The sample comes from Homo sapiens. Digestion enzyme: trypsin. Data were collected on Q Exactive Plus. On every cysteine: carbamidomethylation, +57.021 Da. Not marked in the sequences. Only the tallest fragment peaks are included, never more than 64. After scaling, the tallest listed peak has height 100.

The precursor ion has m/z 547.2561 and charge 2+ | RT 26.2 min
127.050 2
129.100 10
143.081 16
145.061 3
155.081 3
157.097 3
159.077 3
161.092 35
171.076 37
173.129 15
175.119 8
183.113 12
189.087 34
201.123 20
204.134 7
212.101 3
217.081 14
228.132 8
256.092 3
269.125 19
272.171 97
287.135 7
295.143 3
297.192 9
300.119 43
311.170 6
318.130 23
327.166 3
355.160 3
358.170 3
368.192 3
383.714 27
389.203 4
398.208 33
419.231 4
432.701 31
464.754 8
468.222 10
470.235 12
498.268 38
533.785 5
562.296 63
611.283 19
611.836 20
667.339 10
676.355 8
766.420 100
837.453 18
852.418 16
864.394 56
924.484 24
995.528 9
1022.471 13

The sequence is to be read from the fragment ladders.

For precursor m/z 547.2561 and charge 2+: neutral mass 1092.498 Da.

y ladder as read from the C-terminus, with water plus a proton (19.018) as the base:
y1 175.119: +156.101 = R
y2 272.171: +97.052 = P
y ion 864.394: +592.223 = a stretch of undetermined residues
y ion 1022.471: +158.077 = a gap (could be A + S, or G + T, in either order)
What is left from the last y ion to MH+: 71.03 = A

b series from the N-terminal end, starting value H+ (1.007):
b2 159.077: +158.070 = a gap (could be A + S, or G + T, in either order)
b4 327.166: +168.089 = a gap (could be A + P, in either order)
b5 398.208: +71.042 = A

Between the cleavages of b 159.077 and y 1022.471, by the precursor mass: 87.04 = S
Between the cleavages of b 159.077 and y 864.394, by the precursor mass: 71.04 = A
Between the cleavages of b 327.166 and y 864.394, by the precursor mass: 97.05 = P
Between the cleavages of b 398.208 and y 272.171, by the precursor mass: 424.13 = a stretch of undetermined residues

What the steps support is ASAPA[gap 424.13]PR; they leave the rest open.

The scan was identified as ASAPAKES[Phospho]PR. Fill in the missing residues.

- KES[Phospho]: calculated 424.136, observed 424.13
Whole peptide: calculated 1092.496 Da, measured 1092.498.

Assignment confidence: firm, 99%
Fragment assignments:
159.077  b(2)
175.119  y(1)
212.101  b(3)-H2O
272.171  y(2)
297.192  internal-PAK
327.166  b(4)
383.714  y(7)-H3PO4++
398.208  b(5)
419.231  y(8)-H3PO4++
432.701  y(7)++
468.222  y(8)++
470.235  y(4)-H3PO4
498.268  precursor-H3PO4++
766.420  y(7)-H3PO4
837.453  y(8)-H3PO4
864.394  y(7)
924.484  y(9)-H3PO4
1022.471  y(9)